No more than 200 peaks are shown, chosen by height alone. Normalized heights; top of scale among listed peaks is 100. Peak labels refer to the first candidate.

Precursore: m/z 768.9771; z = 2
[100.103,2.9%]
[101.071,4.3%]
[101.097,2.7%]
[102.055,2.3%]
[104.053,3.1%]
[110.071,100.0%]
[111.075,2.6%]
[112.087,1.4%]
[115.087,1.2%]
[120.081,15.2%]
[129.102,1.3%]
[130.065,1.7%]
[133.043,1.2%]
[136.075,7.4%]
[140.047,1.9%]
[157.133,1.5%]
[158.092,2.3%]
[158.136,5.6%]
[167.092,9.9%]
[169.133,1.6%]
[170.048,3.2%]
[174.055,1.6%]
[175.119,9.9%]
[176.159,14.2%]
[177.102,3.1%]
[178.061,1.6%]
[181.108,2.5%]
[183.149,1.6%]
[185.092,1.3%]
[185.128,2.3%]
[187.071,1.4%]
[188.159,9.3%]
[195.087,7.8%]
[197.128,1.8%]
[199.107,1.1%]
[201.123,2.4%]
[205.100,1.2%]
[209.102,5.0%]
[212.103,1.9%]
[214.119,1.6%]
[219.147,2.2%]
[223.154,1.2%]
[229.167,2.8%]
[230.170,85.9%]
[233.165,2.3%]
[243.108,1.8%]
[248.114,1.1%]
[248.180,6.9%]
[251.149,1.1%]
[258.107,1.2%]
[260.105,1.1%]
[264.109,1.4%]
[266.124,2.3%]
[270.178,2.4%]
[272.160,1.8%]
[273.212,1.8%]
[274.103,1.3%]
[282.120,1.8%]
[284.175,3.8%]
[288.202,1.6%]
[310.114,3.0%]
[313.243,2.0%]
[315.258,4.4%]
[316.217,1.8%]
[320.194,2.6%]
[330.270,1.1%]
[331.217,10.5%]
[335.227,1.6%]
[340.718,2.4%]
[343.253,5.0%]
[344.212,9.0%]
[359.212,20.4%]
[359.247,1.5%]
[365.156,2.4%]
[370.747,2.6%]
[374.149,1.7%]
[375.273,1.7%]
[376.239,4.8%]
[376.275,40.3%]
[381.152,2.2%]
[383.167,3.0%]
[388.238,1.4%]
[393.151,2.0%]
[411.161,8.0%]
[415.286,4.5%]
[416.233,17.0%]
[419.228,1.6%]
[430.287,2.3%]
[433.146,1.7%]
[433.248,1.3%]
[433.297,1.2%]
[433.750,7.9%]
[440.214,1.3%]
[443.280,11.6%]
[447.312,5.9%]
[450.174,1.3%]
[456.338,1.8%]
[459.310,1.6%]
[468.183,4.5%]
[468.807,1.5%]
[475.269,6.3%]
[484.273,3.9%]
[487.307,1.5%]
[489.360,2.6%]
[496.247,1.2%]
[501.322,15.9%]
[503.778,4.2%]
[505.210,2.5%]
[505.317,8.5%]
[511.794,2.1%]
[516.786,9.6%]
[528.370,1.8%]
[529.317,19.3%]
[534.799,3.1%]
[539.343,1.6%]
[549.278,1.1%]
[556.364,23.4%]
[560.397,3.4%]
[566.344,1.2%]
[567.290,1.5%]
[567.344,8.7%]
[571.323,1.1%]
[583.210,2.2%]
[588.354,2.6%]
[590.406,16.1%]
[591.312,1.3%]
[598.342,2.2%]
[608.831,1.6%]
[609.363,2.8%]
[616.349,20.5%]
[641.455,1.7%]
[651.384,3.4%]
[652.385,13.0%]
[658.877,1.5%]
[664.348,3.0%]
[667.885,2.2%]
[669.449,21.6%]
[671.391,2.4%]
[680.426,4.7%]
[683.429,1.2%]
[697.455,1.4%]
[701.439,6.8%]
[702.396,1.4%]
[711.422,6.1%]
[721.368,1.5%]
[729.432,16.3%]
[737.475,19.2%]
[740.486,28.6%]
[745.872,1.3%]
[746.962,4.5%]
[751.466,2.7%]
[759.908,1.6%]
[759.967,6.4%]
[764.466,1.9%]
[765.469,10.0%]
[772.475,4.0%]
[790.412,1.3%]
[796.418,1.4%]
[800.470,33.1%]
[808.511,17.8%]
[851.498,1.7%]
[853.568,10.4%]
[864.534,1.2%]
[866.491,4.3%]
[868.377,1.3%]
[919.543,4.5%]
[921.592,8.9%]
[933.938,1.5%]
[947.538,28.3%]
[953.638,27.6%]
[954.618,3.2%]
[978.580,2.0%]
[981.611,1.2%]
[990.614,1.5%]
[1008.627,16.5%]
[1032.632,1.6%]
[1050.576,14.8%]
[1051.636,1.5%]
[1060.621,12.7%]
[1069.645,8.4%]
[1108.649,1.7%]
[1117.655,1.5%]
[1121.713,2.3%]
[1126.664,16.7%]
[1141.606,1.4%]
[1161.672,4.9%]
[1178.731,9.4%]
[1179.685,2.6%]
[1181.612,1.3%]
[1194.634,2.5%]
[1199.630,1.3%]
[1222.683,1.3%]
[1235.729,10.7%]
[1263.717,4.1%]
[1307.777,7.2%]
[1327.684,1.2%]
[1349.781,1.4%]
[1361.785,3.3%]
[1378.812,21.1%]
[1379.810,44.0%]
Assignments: y1 +K(tmt) at 376.275 | y3 +IT at 590.406 | y4 +F at 737.475 | y5 +A at 808.511 | y6 +L at 921.592 | y7 +S at 1008.627 | y8 +I at 1121.713 | y9 +G at 1178.731 | b1 +(tmt)-E at 359.212 | b2 +G at 416.233 | b3 +I at 529.317 | b4 +S at 616.349 | b5 +L at 729.432 | b6 +A at 800.470 | b7 +F at 947.538 | b8 +I at 1060.621 | b9 +T at 1161.672 | y1-NH3 at 359.247 | y2-H2O at 459.310 | y7-H2O at 990.614 | b4-H2O at 598.342 | b5-H2O at 711.422 | a1 at 331.217 | a2 at 388.238 | a3 at 501.322 | a4 at 588.354 | a5 at 701.439 | a6 at 772.475 | a7 at 919.543 | a8 at 1032.632 | precursor-H2O++ at 759.967 | internal SLA at 272.160 | internal SLAF at 419.228 | imm E at 102.055 | imm F at 120.081 | cleaved tag at 230.170
Interpretation: (tmt)-EGISLAFITK(tmt)
Estimated probability: 99%
Mods: a TMT 6/10/11-plex tag on the N-terminus and a TMT 6/10/11-plex tag on K10
Formula: C66[13C]8H123N13[15N]2O19
Cleavages seen: 9 of 9
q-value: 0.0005
Source protein: W2 domain-containing protein (NEMVEDRAFT_v1g241916, A7S047)
Location: 186-195
Measured neutral mass: 1535.940 Da
Residues whose order the peaks leave open: none

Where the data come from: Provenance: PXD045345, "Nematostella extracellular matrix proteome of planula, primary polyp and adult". Source species: Nematostella vectensis. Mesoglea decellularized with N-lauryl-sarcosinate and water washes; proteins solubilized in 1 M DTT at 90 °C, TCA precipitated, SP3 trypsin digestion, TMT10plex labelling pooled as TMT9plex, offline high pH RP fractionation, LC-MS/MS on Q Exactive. Experimental condition: material: decellularized mesoglea (extracellular matrix). Cleaved with trypsin. The peptides were measured on Q Exactive.